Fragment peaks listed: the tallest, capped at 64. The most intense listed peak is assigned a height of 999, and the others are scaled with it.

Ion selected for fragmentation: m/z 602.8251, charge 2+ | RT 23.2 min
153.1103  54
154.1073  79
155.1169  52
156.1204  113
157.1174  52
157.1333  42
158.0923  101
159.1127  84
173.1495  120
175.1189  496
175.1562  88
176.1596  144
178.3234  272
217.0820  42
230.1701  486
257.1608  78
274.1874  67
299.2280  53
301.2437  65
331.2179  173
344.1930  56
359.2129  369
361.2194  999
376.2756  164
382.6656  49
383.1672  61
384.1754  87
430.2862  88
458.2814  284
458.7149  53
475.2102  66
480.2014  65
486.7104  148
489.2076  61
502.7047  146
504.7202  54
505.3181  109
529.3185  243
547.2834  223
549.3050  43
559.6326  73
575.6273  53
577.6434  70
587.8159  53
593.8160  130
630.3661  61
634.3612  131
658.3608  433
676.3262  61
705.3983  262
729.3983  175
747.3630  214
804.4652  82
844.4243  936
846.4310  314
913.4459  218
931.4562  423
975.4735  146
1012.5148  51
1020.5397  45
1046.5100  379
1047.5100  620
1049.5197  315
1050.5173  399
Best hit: [TMT6plex]-EVAEADSVR [99%]
PTMs: a TMT 6/10/11-plex tag on the N-terminus
Molecular formula: C47[13C]4H86N13[15N]O19
Error: +4.8 ppm
Explained intensity: 57%
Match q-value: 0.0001
Protein: Plectin (Plec, Q9QXS1)
Position in protein: 3153-3161
Protein's organism: Mus musculus
Neutral mass: 1203.636 Da
Order not fixed by the main ion series: none
Assignments: {"y1": 175.1189, "y2": 274.1874, "y3": 361.2194, "y5": 547.2834, "y6": 676.3262, "y7": 747.3630, "y8": 846.4310, "b1": 359.2129, "b2": 458.2814, "b3": 529.3185, "b4": 658.3608, "b5": 729.3983, "b6": 844.4243, "b7": 931.4562, "y1-17": 158.0923, "y2-17": 257.1608, "y3-17": 344.1930, "b7-18": 913.4459, "b8-18": 1012.5148, "a1": 331.2179, "a2": 430.2862, "a4": 630.3661, "prec-18^2+": 593.8160, "tag ion": 230.1701}

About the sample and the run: Derived from Mus musculus. Sample details: strain: C57BL/6J; material: quadriceps muscle; extract: TiO2 phosphopeptide enrichment (acetyl-lysine flow-through); sex: male; mixed groups: young, aged, aged + Corylin, pooled reference. Proteolytic enzyme: trypsin. Analysis was carried out on Orbitrap Fusion Lumos.